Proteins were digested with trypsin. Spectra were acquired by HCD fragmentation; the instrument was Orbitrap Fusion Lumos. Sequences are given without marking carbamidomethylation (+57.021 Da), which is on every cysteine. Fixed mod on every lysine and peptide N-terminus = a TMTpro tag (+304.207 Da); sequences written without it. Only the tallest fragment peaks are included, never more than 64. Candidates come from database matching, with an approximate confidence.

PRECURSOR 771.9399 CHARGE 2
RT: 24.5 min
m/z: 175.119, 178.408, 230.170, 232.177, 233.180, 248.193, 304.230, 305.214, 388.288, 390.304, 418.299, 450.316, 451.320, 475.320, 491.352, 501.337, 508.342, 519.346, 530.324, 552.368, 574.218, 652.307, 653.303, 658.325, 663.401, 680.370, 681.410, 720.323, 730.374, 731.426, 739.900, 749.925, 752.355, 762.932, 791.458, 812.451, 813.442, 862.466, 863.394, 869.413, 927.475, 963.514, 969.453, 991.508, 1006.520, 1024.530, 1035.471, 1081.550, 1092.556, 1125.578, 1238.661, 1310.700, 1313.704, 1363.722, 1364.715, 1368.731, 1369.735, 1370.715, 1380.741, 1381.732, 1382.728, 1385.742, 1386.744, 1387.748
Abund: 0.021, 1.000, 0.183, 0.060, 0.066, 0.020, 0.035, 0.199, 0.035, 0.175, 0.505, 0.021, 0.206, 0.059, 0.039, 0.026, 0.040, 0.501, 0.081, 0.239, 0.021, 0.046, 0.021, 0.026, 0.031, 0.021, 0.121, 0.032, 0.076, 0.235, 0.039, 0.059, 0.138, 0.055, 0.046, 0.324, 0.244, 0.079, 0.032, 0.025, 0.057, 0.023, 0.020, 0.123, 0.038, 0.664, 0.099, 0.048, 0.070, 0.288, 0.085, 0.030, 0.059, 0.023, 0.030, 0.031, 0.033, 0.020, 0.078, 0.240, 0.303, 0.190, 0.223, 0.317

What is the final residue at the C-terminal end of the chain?
K (lysine).

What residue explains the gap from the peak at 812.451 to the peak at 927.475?
The residue mass of aspartate (D) is 115.027, which matches the gap of 115.024.

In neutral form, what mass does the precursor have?
The neutral mass is 1541.865 Da, from (m/z − 1.00728) × 2.

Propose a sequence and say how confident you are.
  LTPDMETK 99%

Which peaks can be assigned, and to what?
305.214 -> cleaved tag | 390.304 -> a_1 | 418.299 -> b_1 | 451.320 -> y_1 | 491.352 -> a_2 | 501.337 -> b_2-H2O | 519.346 -> b_2 | 552.368 -> y_2 | 574.218 -> PDMET internal | 663.401 -> y_3-H2O | 681.410 -> y_3 | 731.426 -> b_4 | 762.932 -> prec-H2O^2 | 812.451 -> y_4 | 862.466 -> b_5 | 927.475 -> y_5 | 963.514 -> a_6 | 991.508 -> b_6 | 1006.520 -> y_6-H2O | 1024.530 -> y_6 | 1092.556 -> b_7 | 1125.578 -> y_7

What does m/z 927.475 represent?
Ion: y_5. m/z: 927.475. Corresponds to the last 5 residues (DMETK), charge 1+.

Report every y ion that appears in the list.
y1, y2, y3, y4, y5, y6 and y7.